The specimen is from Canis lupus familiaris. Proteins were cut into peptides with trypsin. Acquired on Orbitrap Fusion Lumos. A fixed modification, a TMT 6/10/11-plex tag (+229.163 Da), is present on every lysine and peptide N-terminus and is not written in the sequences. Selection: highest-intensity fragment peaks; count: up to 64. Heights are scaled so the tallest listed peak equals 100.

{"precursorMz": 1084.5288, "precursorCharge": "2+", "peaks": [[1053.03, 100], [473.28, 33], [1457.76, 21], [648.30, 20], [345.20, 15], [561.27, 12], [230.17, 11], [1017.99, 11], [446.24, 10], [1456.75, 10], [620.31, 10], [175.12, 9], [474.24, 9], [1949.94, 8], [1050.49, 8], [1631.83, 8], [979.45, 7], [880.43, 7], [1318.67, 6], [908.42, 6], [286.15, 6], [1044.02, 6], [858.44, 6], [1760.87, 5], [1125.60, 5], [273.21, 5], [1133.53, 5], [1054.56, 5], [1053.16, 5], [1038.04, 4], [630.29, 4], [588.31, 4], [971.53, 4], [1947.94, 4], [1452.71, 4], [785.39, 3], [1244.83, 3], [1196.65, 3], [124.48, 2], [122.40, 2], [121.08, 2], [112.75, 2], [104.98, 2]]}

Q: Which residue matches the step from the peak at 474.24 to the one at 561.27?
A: Peak-to-peak difference 87.03; matches serine (S), residue mass 87.03.

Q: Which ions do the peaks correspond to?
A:
- y4+, 473.28
- b4+, 648.30
- b1+, 345.20
- b3+, 561.27
- cleaved tag, 230.17
- a2+, 446.24
- y14-CH4SO+, 1456.75
- a4+, 620.31
- y1+, 175.12
- b2+, 474.24
- b8+, 1050.49
- b7+, 979.45
- a6+, 880.43
- b6+, 908.42
- y2-NH3+, 286.15
- y8+, 858.44
- y11-CH4SO+, 1125.60
- b9-CH4SO+, 1133.53
- y10-CH4SO+, 1054.56
- b4-H2O+, 630.29
- y5+, 588.31
- y9+, 971.53

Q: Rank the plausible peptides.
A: {"DESSPYAAM(ox)LAAQDVAQR": "high"}

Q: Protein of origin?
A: Small ribosomal subunit protein uS11 (RPS14, A0A8C0M169), residues 67 to 84 (shared; other genes: 1).